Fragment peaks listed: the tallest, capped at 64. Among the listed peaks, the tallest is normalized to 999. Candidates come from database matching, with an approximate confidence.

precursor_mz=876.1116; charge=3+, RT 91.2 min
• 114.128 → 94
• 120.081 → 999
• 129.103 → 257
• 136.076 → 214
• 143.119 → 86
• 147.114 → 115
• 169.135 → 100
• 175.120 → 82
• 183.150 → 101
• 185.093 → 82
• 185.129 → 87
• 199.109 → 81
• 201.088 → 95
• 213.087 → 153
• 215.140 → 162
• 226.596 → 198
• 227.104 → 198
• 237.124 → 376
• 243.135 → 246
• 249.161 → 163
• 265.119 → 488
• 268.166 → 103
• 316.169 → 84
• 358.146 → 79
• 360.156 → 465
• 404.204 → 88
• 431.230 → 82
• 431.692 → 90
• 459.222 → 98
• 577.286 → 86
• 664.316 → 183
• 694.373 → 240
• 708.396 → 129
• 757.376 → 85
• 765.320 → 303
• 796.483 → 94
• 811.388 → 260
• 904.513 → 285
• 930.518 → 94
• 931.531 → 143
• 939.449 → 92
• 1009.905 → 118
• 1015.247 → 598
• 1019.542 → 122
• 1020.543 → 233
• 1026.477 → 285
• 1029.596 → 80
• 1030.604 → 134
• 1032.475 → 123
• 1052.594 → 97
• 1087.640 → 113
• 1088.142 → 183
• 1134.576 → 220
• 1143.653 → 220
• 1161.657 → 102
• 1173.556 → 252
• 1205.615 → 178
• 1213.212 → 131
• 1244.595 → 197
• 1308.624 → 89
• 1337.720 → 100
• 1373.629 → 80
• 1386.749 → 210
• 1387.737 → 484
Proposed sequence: LYPGGQYFDPLGLADDPVTFAELK
Conf.: fairly high
Modified residues: none; Theoretical neutral mass: 2625.3003 Da; Precursor mass error: +4.8 ppm; Bonds covered: 8 of 23; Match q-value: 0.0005; Source protein: Chlorophyll a-b binding protein 3, chloroplastic (LHCB3, Q9S7M0); Protein positions: 187-210; Taxon: Arabidopsis thaliana
Matched peaks: {"y1": 147.114, "y6": 708.396, "y8": 904.513, "y9": 1019.542, "y10": 1134.576, "y11": 1205.615, "b4": 431.230, "b12": 1308.624, "y1-H2O": 129.103, "a2": 249.161, "int. PLG": 268.166, "int. FDP": 360.156, "F immonium": 120.081, "Y immonium": 136.076}

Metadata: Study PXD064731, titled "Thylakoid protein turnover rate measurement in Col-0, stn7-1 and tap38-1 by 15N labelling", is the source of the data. Sample from Arabidopsis thaliana. Conditions of this sample: strain: Col-0; genotype: wild type; treatment: 15N metabolic labelling. Proteins were subjected to digestion with trypsin. Mass spectrometer Orbitrap Exploris 240, fragmentation HCD.